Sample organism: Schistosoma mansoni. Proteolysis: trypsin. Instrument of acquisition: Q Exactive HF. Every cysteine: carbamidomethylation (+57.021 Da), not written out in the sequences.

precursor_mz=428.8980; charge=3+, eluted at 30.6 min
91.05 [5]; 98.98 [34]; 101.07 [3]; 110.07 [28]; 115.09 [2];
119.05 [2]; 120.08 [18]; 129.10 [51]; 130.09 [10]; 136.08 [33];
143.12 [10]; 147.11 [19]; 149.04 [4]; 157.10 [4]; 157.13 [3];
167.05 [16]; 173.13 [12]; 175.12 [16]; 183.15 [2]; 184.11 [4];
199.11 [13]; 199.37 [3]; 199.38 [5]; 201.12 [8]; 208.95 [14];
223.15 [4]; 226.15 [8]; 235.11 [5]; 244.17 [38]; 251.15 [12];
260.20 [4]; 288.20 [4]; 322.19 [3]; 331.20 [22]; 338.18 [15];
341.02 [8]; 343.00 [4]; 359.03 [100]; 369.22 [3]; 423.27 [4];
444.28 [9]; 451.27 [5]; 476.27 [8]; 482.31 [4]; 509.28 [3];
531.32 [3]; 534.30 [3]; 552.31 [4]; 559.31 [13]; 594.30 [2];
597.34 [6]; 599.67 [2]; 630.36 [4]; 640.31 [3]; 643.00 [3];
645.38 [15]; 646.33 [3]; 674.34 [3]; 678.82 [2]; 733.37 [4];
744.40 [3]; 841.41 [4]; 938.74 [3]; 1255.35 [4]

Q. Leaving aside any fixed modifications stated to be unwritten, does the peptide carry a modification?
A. Negative.

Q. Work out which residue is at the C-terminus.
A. Lysine, i.e. K.

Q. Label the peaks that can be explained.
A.
mz,ion
147.11,y_1
244.17,y_2
331.20,y_3
444.28,y_4
559.31,y_5
733.37,y_7
201.12,b_2
338.18,b_3
451.27,b_4
552.31,b_5
841.41,b_8
129.10,y_1-H2O
130.09,y_1-NH3
226.15,y_2-H2O
157.10,y_3-H2O^2
534.30,b_5-H2O
173.13,a_2
423.27,a_4
110.07,Imm-H

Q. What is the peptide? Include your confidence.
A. TVHLTSSDISPK, probability 99%

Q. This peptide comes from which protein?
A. RRM domain-containing protein (G4VKF3), residues 332 to 343 (shared; other genes: 2).

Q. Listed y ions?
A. y1, y2, y3, y4, y5 and y7.

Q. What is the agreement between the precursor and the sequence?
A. m/z calculated: 428.8980. Resulting error: 0.0 ppm.

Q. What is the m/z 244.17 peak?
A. For m/z 244.17, the assignment is y_2: the last 2 residues (PK), charge 1+.